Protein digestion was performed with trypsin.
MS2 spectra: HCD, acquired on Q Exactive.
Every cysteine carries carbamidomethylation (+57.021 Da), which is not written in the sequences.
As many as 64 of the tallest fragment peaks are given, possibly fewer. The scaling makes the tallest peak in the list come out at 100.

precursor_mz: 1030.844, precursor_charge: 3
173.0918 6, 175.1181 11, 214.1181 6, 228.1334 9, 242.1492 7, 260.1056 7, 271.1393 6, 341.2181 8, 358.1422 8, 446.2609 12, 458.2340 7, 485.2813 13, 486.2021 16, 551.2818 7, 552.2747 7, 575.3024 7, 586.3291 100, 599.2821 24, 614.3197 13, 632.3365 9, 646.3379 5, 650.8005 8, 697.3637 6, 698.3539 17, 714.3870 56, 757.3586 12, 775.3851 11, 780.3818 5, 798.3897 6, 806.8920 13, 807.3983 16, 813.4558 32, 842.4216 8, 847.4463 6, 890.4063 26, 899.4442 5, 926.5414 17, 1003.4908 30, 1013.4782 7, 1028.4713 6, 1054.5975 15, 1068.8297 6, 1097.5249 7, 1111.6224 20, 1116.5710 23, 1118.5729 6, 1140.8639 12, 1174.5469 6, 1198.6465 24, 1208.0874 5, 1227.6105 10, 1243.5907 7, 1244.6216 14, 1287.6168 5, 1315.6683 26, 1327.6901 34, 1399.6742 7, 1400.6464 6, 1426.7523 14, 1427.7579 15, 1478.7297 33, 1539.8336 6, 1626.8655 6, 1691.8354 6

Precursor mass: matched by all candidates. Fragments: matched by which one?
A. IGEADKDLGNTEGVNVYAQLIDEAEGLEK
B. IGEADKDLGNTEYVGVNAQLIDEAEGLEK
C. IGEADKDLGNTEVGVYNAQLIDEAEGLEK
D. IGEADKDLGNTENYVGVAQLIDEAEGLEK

IGEADKDLGNTEGVNVYAQLIDEAEGLEK, option A.

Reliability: 0.98
Annotation:
1478.7297  y13
1003.4908  y9
1315.6683  y12
890.4063  y8
1116.5710  y10
807.3983  b16^2+ iso1
1244.6216  y11
614.3197  b6
806.8920  b16^2+
446.2609  y4
757.3586  b15^2+
775.3851  y7
1227.6105  y11-NH3
650.8005  b13^2+
842.4216  b8
575.3024  y5
1013.4782  b10
1399.6742  b14
1243.5907  b12
271.1393  internal GVN
1691.8354  y15
646.3379  y6
899.4442  b9